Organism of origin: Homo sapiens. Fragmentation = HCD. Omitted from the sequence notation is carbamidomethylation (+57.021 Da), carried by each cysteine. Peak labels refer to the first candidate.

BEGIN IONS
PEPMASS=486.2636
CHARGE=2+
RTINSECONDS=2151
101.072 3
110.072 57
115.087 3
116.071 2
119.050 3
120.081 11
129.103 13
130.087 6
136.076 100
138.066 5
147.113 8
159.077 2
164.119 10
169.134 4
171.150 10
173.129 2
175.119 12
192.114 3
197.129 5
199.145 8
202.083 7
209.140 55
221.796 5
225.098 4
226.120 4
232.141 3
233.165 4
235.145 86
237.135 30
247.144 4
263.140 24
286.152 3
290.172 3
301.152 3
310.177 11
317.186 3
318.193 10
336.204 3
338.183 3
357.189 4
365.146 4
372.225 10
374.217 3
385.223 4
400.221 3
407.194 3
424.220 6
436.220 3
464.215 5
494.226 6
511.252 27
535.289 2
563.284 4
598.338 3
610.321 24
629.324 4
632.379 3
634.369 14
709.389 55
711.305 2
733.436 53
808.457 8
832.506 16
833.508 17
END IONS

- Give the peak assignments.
  129.103,y1-H2O
130.087,y1-NH3
136.076,imm Y
147.113,y1
171.150,int. VV-CO
199.145,int. VV
202.083,int. SN
235.145,a2
263.140,b2
301.152,int. VSN
310.177,y2
365.146,int. SNY
400.221,int. VVSN
407.194,y3-NH3
424.220,y3
464.215,int. VSNY
494.226,y4-NH3
511.252,y4
610.321,y5
709.389,y6
808.457,y7

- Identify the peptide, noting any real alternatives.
  YVVVSNYK
ID confidence: 0.99

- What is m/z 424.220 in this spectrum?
  Peak m/z 424.220 -> y3: the last 3 residues (NYK), charge 1+.

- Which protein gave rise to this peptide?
  SH3 and PX domain-containing protein 2A (SH3PXD2A, Q5TCZ1), residues 171 to 178.

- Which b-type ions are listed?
  b2.

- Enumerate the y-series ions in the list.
  y1, y2, y3, y4, y5, y6 and y7.